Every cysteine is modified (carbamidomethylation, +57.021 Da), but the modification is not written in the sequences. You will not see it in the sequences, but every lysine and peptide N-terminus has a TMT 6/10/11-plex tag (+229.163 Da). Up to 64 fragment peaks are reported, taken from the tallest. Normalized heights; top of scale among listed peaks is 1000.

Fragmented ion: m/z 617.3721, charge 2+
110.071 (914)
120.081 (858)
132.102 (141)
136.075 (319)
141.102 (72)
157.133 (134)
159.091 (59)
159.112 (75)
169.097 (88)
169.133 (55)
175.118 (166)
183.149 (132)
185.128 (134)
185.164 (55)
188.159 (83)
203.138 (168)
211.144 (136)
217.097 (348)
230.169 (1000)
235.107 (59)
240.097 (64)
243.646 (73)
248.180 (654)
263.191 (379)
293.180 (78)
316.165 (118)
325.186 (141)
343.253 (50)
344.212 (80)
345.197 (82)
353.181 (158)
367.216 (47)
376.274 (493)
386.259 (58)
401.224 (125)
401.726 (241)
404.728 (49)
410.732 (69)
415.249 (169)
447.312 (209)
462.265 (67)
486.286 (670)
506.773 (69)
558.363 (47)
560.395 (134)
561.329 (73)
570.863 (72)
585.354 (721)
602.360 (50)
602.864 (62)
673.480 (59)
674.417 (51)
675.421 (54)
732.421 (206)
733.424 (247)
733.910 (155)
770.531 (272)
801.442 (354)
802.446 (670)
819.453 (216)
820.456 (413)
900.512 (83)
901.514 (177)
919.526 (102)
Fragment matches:
intact tag	230.169
F immonium	120.081
b4	585.354
b3	486.286
b6-H2O	801.442
b6	819.453
b5	732.421
b2	415.249
y2	203.138
y1	132.102
y2-H2O	185.128
b7-H2O	900.512
b1	344.212
Rank 1: NAAVFSVLAL (secure, 99%)
Modified residues: only the fixed ones
Formula: C55[13C]4H97N12[15N]O15
Monoisotopic mass: 1232.7332 Da
Share of listed intensity explained: 36%
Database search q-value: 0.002
Protein: PAN2-PAN3 deadenylation complex catalytic subunit Pan2 (Pan2, Q8BGF7)
Order taken from the database: V7-L8

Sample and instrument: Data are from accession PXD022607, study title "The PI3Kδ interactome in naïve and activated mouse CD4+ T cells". The sample comes from Mus musculus. Experimental condition: material: CD4+ T cell blasts; extract: streptavidin affinity purification; mixed: p110δ-AviTag vs control pull-down, unstimulated vs TCR-stimulated. The proteins underwent trypsin digestion. Peptides were fragmented with HCD and the spectra were recorded on Q Exactive Plus.